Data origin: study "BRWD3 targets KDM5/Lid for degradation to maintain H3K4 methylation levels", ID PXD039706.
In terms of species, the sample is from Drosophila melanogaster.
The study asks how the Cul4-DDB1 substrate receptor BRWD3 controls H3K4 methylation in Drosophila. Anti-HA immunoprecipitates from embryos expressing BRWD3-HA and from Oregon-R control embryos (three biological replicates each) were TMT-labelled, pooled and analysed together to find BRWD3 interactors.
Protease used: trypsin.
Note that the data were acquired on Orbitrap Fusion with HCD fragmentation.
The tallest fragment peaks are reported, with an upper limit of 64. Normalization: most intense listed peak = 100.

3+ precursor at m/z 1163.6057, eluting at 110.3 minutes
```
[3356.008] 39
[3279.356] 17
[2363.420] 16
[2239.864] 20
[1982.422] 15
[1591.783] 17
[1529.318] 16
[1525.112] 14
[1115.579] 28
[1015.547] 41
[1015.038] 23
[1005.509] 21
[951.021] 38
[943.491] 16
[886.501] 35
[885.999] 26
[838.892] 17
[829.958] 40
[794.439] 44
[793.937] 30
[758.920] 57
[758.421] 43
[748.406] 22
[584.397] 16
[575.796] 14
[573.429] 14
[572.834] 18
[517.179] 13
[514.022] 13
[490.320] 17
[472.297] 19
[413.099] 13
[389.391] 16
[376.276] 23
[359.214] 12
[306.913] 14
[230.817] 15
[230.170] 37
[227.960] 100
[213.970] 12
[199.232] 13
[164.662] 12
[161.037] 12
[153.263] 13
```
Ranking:
1) (tmt)-LEAEK(tmt)DELQ(deam)AALEEAEAALEQEENK(tmt) (confidence 85%)
Modified residues: a TMT 6/10/11-plex tag on the N-terminus, a TMT 6/10/11-plex tag on K5, deamidation on Q9 and a TMT 6/10/11-plex tag on K25; Error: -2.1 ppm; Share of listed intensity explained: 43%; Backbone bonds with an ion: 10 of 24; Measured neutral mass: 3487.795 Da; Stretches of unproven order: L1-E2, A3-D6, E7-Q9, A11-L12, A15-L19, E20-Q21
Peak labels: y1 (376.276), y2 (490.320), y4 (748.406), y6 (1005.509), b2 (472.297), b6++ (572.834), b9++ (758.421), b10++ (793.937), b12++ (885.999), b14++ (1015.038), cleaved tag (230.170), b9++ iso1 (758.920), b10++ iso1 (794.439), b12++ iso1 (886.501), b14++ iso1 (1015.547)